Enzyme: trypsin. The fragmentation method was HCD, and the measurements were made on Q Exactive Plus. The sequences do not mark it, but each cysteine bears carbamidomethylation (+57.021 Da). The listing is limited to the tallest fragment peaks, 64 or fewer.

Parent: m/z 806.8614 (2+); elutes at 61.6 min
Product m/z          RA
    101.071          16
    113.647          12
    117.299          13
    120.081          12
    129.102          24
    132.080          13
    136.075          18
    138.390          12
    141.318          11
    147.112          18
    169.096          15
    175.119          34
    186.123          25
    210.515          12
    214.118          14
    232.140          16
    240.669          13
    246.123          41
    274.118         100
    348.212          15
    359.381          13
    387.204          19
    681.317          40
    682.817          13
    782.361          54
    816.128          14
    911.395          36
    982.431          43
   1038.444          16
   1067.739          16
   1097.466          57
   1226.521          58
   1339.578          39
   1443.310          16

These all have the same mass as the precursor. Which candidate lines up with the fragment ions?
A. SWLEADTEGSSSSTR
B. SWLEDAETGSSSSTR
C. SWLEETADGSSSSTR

It's B: SWLEDAETGSSSSTR. b and y ions matched to peaks: 8 for A, 10 for B and 7 for C.

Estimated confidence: almost certain
Matched peaks:
mz,ion
274.118,b2
1226.521,y12
1097.466,y11
782.361,y8
982.431,y10
246.123,a2
681.317,y7
1339.578,y13
911.395,y9
175.119,y1
387.204,b3